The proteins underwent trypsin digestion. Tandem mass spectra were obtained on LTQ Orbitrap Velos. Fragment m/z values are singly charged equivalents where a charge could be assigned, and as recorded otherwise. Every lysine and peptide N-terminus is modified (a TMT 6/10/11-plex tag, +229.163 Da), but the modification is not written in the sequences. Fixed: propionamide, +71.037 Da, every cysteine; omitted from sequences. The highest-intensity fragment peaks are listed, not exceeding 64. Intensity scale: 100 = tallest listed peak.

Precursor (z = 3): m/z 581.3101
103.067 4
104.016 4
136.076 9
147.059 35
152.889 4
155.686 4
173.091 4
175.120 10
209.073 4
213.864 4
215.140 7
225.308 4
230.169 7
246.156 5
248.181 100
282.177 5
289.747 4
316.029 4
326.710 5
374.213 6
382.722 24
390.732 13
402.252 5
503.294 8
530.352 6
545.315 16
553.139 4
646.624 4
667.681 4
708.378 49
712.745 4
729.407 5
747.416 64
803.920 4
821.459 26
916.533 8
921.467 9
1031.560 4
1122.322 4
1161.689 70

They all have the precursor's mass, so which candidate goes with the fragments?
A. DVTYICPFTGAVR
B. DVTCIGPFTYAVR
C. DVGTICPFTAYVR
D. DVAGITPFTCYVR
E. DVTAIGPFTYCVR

Final answer: A, DVTYICPFTGAVR. Matched b and y ions stand at 9 for A, 2 for B, 1 for C, 1 for D and 2 for E.

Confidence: 99%
Labelled peaks: immonium Y 136.076, y1 175.120, tag ion 230.169, y7++ 374.213, y4 402.252, y5 503.294, b3 545.315, b4 708.378, y7-H2O 729.407, y7 747.416, b5 821.459, y8 921.467